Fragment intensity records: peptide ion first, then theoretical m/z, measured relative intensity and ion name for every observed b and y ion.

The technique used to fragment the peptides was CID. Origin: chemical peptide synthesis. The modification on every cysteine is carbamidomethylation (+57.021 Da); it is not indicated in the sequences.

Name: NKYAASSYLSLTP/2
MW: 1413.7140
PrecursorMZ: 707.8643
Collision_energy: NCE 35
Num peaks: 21
217.118 4 y2
417.234 1 y4
477.246 4 b4
530.318 2 y5
548.283 7 b5
599.809 5 b11^2
635.315 6 b6
650.843 100 y12^2
693.382 4 y6
722.347 2 b7
780.414 2 y7
867.446 3 y8
885.410 3 b8
938.483 3 y9
998.494 8 b9
1009.520 1 y10
1085.526 3 b10
1172.583 2 y11
1198.610 18 b11
1299.658 28 b12
1300.678 19 y12

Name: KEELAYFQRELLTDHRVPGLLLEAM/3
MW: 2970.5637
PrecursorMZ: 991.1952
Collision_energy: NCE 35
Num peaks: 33
571.309 3 b5
618.350 6 y11^2
704.367 10 b11^2
760.909 13 b12^2
811.433 6 b13^2
839.471 3 y15^2
843.464 32 y8
868.946 100 b14^2
881.440 3 b7
903.993 3 y16^2
937.476 16 b15^2
982.043 6 y17^2
1015.526 35 b16^2
1065.061 84 b17^2
1098.634 6 y10
1113.587 6 b18^2
1119.607 10 y19^2
1142.098 3 b19^2
1198.640 42 b20^2
1201.138 16 y20^2
1235.693 45 y11
1236.657 45 y21^2
1255.182 58 b21^2
1293.199 10 y22^2
1294.643 10 b10
1311.724 48 b22^2
1350.720 6 y12
1357.720 16 y23^2
1376.245 32 b23^2
1411.764 13 b24^2
1422.242 19 y24^2
1451.767 3 y13
1736.885 16 b14

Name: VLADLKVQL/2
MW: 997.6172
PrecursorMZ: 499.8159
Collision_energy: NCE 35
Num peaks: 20
213.160 30 b2
244.166 7 y4^2
260.160 4 y2
284.197 7 b3
358.221 4 y6^2
359.229 4 y3
370.239 2 b7^2
393.740 2 y7^2
399.224 11 b4
434.269 65 b8^2
450.282 6 y8^2
487.324 10 y4
512.308 6 b5
600.408 11 y5
640.403 4 b6
715.435 17 y6
739.471 12 b7
786.472 100 y7
867.530 15 b8
899.556 3 y8

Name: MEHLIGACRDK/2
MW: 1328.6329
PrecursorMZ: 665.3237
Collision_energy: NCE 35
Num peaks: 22
261.090 2 b2
262.140 1 y2
398.149 33 b3
418.241 5 y3
466.753 3 y8^2
511.233 46 b4
534.758 3 b9^2
535.282 69 y9^2
578.271 23 y4
592.271 54 b10^2
599.803 11 y10^2
624.317 54 b5
649.309 14 y5
681.339 7 b6
706.330 100 y6
752.376 9 b7
819.414 80 y7
912.407 3 b8
932.498 30 y8
1068.508 3 b9
1069.557 6 y9
1183.535 9 b10

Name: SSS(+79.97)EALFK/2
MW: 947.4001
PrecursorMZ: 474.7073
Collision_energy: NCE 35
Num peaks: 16
147.113 17 y1
175.071 100 b2
239.655 2 y4^2
294.181 38 y2
304.176 3 y5^2
342.070 5 b3
387.675 4 y6^2
407.265 34 y3
431.191 24 y7^2
478.302 4 y4
542.149 7 b5
607.345 16 y5
655.233 8 b6
774.343 46 y6
802.302 9 b7
861.375 3 y7

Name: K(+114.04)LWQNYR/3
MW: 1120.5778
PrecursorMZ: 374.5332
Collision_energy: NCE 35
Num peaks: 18
169.595 11 y2^2
175.119 8 y1
178.618 2 b2^2
226.616 8 y3^2
271.658 75 b3^2
290.646 27 y4^2
335.687 72 b4^2
338.182 27 y2
356.229 81 b2
383.685 43 y5^2
392.709 18 b5^2
440.227 3 y6^2
452.225 100 y3
474.240 4 b6^2
542.309 16 b3
580.284 53 y4
670.367 4 b4
766.363 3 y5

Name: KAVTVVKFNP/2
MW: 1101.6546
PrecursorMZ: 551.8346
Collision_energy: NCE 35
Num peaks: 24
200.139 13 b2
230.114 9 y2
299.208 26 b3
302.676 2 y5^2
352.211 2 y6^2
363.747 2 b7^2
377.182 13 y3
400.255 23 b4
402.734 4 y7^2
437.281 13 b8^2
452.269 11 y8^2
487.787 47 y9^2
494.303 77 b9^2
499.324 74 b5
505.277 49 y4
598.392 100 b6
604.345 68 y5
703.414 40 y6
726.487 32 b7
804.461 72 y7
873.556 30 b8
903.530 51 y8
974.567 100 y9
987.599 49 b9

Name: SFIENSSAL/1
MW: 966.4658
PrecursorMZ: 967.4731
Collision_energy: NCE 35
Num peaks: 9
348.192 3 b3
477.234 5 b4
491.246 8 y5
591.277 13 b5
620.289 15 y6
678.309 25 b6
733.373 13 y7
765.341 24 b7
836.378 100 b8

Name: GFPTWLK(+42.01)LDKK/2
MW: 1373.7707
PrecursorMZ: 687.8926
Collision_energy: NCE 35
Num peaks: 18
275.208 7 y2
390.235 1 y3
486.797 2 y7^2
503.319 2 y4
537.321 1 y8^2
585.848 100 y9^2
589.277 1 b5
659.382 3 y10^2
673.424 6 y5
702.361 2 b6
786.508 8 y6
872.466 3 b7
972.588 8 y7
985.551 2 b8
1073.635 3 y8
1100.578 11 b9
1170.688 8 y9
1228.672 3 b10

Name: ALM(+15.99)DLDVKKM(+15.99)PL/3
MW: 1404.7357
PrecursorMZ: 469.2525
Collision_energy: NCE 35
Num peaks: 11
185.128 8 b2
229.155 2 y2
366.228 46 y6^2
423.741 1 y7^2
447.191 2 b4
480.283 7 y8^2
537.797 11 y9^2
560.275 1 b5
611.315 100 y10^2
667.857 6 y11^2
675.302 9 b6

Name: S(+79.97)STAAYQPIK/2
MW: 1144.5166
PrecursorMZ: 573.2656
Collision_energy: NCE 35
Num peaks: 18
255.038 5 b2
260.197 6 y2
356.085 17 b3
357.250 74 y3
360.208 2 y6^2
427.122 17 b4
446.250 6 y8^2
485.308 55 y4
489.766 1 y9^2
498.160 44 b5
648.372 100 y5
661.223 17 b6
719.409 81 y6
789.281 28 b7
790.446 49 y7
886.334 3 b8
891.493 7 y8
999.418 21 b9